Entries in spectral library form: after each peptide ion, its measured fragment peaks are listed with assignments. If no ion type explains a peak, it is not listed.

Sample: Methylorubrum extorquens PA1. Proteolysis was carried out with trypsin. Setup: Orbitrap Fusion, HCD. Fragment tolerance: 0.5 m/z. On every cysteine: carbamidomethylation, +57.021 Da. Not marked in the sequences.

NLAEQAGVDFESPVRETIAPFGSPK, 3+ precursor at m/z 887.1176
200.08,54 a2 | 226.07,7 y2-H2O | 228.07,54 b2
244.11,11 y2 | 271.15,5 a3 | 281.04,4 b3-H2O
282.13,10 b3-NH3 | 299.20,21 b3 | 410.17,9 b4-H2O
556.24,6 b5 | 626.46,5 y17 3+ | 627.34,8 b6
632.35,15 y6 | 700.05,10 y13 2+ | 870.44,7 a9
881.75,23 y16 2+ | 939.13,33 y17 2+ | 1017.47,100 y19 2+
1052.91,61 y20 2+ | 1107.93,13 y21-H2O 2+ or y21-NH3 2+ | 1116.99,33 y21 2+
1216.89,34 y23 2+
How sure: 0.99

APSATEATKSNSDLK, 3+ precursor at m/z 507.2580
129.15,34 y1-H2O | 141.07,21 a2 | 147.20,13 y1
169.18,10 b2 | 260.11,32 y2 | 429.41,8 b9 2+
482.58,12 y9 2+ | 483.80,100 y14 3+ | 597.46,9 y11 2+
632.72,12 y12 2+ | 663.34,14 y6 | 676.60,45 y13 2+
725.25,12 y14 2+ | 963.54,7 y9
How sure: 0.99

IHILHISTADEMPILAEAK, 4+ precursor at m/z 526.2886
201.19,12 y2-NH3 | 218.16,25 y2 | 251.09,35 b2
364.27,13 b3 | 371.31,37 y7 2+ | 418.34,20 y4
449.32,13 a4 or b8-H2O 2+ | 458.27,8 b8 2+ | 494.12,10 b9 2+
531.28,47 y5 | 532.25,17 y5 isotope | 551.50,100 b10 2+
614.47,16 b5 | 616.02,96 b11 2+ | 644.44,31 y6
681.54,8 b12 2+ | 741.48,60 y7 | 742.49,15 y7 isotope
How sure: 0.99

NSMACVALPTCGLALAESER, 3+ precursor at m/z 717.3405
157.16,13 y1-H2O | 175.19,16 y1 | 333.06,20 b3
391.15,17 y3 | 520.35,31 y4 | 591.24,100 y5
643.52,48 y12-H2O 2+ | 645.40,14 b6-H2O | 652.51,66 y12 2+
704.47,68 y6 | 705.59,22 y6 isotope | 734.29,22 b7
757.48,19 y7-H2O | 775.54,89 y7 | 776.44,34 y7 isotope
830.37,22 b8-NH3 | 847.52,14 b8 | 945.62,29 y9
1105.54,24 y10 | 1106.57,16 y10 isotope | 1206.82,13 y11
How sure: 0.99